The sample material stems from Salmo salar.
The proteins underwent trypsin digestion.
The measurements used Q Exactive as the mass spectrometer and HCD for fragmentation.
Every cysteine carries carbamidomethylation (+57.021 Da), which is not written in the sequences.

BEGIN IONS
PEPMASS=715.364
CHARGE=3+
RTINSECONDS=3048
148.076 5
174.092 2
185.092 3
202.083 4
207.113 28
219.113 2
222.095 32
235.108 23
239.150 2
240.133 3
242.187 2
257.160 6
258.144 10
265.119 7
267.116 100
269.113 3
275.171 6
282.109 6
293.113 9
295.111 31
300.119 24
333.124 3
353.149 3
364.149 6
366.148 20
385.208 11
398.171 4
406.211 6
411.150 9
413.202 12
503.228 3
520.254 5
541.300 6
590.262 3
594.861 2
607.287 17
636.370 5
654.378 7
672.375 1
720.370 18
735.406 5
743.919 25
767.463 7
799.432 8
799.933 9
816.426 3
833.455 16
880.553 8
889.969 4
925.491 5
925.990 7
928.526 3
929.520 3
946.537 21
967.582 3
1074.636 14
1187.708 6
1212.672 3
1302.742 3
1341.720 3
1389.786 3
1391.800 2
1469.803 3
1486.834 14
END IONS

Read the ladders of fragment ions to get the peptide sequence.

The 3+ precursor ion, m/z 715.364, has neutral mass 2143.070 Da.

y series, read from the C-terminus, starting from water plus a proton (19.018):
y2 275.171: +256.153 = perhaps K + Q (order unknown)
y3 406.211: +131.040 = M
y4 520.254: +114.043 = N
y5 607.287: +87.033 = S
y6 720.370: +113.083 = L/I
y7 833.455: +113.085 = L/I
y8 946.537: +113.082 = L/I
y9 1074.636: +128.099 = K
y10 1187.708: +113.072 = L/I
y11 1302.742: +115.034 = D
y12 1389.786: +87.044 = S
y13 1486.834: +97.048 = P
MH+ minus the last y ion: 657.24 = an unassigned stretch

Starting from a proton (1.007), the b series reads from the N-terminus:
b2 295.111: +294.104 = perhaps F + M(+15.99), or M + Y (order unknown)
b3 366.148: +71.037 = A

The complement of y 1486.834 lies 292.10 from b 366.148: perhaps E + Y (order unknown)

Together the steps give <294.104>A<292.10>PSDLKLLLSNM<256.153>, with each open stretch written as its mass. Read L as L or I.

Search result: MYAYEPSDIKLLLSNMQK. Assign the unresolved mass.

The gap of 294.104 is MY, calculated 294.104.
The gap of 292.10 is YE, calculated 292.106.
The gap of 256.153 is QK, calculated 256.154.
Whole peptide: calculated 2143.069 Da, measured 2143.070.

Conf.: near certain
Marked peaks:
- 185.092: PS internal
- 202.083: SN internal
- 207.113: YA-CO internal
- 235.108: YA internal
- 242.187: IK internal
- 257.160: y2-H2O
- 258.144: y2-NH3
- 265.119: YE-CO internal
- 267.116: a2
- 275.171: y2
- 282.109: PSD-H2O internal
- 293.113: YE internal
- 295.111: b2
- 300.119: PSD internal
- 333.124: SNM internal
- 364.149: AYE internal
- 366.148: b3
- 398.171: YAY internal
- 406.211: y3
- 413.202: PSDI internal
- 503.228: y4-NH3
- 520.254: y4
- 541.300: PSDIK internal
- 590.262: y5-NH3
- 607.287: y5
- 654.378: PSDIKL internal
- 720.370: y6
- 735.406: y13-NH3++
- 743.919: y13++
- 799.432: y14-H2O++
- 799.933: y14-NH3++
- 816.426: y7-NH3
- 833.455: y7
- 889.969: y15++
- 925.491: y16++
- 925.990: y16++ M+1
- 928.526: y8-H2O
- 929.520: y8-NH3
- 946.537: y8
- 1074.636: y9
- 1187.708: y10
- 1302.742: y11
- 1389.786: y12
- 1469.803: y13-NH3
- 1486.834: y13